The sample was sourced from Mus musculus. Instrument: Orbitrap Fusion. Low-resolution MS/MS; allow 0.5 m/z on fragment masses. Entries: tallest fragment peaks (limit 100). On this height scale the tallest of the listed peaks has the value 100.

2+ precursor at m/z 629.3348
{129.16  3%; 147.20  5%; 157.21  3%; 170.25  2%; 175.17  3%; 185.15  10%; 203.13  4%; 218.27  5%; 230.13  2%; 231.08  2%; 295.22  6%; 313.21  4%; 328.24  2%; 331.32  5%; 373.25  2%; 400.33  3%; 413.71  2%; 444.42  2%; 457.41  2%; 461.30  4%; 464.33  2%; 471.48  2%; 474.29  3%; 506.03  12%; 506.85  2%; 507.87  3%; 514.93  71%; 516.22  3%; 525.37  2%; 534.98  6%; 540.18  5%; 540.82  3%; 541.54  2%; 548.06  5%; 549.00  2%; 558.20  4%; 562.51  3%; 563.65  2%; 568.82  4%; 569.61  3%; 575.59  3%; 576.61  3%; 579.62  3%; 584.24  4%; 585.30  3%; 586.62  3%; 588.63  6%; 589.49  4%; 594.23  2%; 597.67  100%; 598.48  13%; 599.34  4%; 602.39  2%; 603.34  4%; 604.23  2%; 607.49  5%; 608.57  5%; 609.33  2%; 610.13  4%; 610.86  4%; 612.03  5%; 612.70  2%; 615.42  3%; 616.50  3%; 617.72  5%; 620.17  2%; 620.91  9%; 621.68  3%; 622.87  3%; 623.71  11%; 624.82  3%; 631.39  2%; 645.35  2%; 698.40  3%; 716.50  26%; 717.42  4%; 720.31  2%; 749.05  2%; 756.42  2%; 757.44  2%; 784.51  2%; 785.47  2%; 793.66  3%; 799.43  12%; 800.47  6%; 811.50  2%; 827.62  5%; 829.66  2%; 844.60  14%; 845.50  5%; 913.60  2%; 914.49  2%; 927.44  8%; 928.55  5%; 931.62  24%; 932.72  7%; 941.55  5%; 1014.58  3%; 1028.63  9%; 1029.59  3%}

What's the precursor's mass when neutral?
M = (m/z − 1.00728) × 2 = 1256.655 Da.

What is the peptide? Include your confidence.
NDAIKIGAC(cam)PAK
Confidence: 0.95

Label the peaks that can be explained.
y10++: 514.93
y7: 716.50
y8: 844.60
y10: 1028.63
y2: 218.27
y1: 147.20
y8 13C: 845.50
y6: 603.34
y7 13C: 717.42
y1-H2O: 129.16
y10 13C: 1029.59
b5-NH3: 525.37
y6 13C: 604.23

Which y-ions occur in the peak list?
y1, y2, y6, y7, y8 and y10.

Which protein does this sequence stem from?
Antileukoproteinase (Slpi, P97430), residues 28 to 39.

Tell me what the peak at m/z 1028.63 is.
It is y10 at m/z 1028.63: the last 10 residues (AIKIGACPAK), charge 1+.